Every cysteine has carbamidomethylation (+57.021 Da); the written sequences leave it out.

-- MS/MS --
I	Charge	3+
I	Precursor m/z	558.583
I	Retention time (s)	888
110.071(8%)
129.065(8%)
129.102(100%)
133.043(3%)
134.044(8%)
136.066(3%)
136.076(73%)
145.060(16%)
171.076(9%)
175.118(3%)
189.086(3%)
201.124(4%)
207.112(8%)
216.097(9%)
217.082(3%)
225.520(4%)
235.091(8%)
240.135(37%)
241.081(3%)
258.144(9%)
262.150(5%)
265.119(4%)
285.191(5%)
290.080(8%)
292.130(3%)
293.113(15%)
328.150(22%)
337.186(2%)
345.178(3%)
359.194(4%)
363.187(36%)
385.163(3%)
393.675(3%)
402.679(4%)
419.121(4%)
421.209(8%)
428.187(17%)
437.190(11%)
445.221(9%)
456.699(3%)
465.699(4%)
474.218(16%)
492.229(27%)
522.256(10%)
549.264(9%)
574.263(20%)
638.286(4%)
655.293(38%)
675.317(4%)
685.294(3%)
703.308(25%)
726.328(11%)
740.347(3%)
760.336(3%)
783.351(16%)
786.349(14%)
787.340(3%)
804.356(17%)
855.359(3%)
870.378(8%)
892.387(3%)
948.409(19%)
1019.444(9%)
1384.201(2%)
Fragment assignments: 134.044 y1+ +D, 235.091 y2+ +T, 363.187 y3+ +K, 492.229 y4+ +E, 655.293 y5+ +Y, 328.150 y5++, 726.328 y6+ +A, 783.351 y7+ +G, 870.378 y8+ +S, 285.191 b3+ +KGV, 445.221 b4+ +C, 574.263 b5+ +E, 703.308 b6+ +E, 804.356 b7+ +T, 402.679 b7++, 948.409 b9+ +SG, 1019.444 b10+ +A, 217.082 y2-H2O+, 345.178 y3-H2O+, 474.218 y4-H2O+, 685.294 b6-H2O+, 786.349 b7-H2O+, 393.675 b7-H2O++, 437.190 b8-H2O++, 465.699 b9-H2O++, 129.065 internal GA, 145.060 internal SG, 171.076 internal TS-H2O, 189.086 internal TS, 216.097 internal SGA, 240.135 internal EK-H2O, 258.144 internal EK, 265.119 internal YE-CO, 290.080 internal CE, 292.130 internal GAY, 293.113 internal YE, 359.194 internal EKT, 419.121 internal CEE, 421.209 internal YEK, 522.256 internal YEKT, 133.043 imm(C(cam)), 136.076 imm(Y)
Candidate: KGVCEETSGAYEKTD, 99%
Mods: only the fixed ones
Elemental formula: C68H108N18O29S
Intensity explained: 74%
Backbone bonds with an ion: 12 of 14
Protein: Protein AMBP (AMBP, P02760)
Protein positions: 88-102
Species: Homo sapiens
Precursor neutral mass: 1672.727 Da
Order not shown by the fragments: K1-V3

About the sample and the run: Sample from Homo sapiens. Conditions of this sample: material: urine; clinical group: healthy; extract: protein fraction (ultrafiltration retentate, digested); fraction: fraction 7-9; method: LC-MS/MS, Q Exactive. Fragmentation = HCD.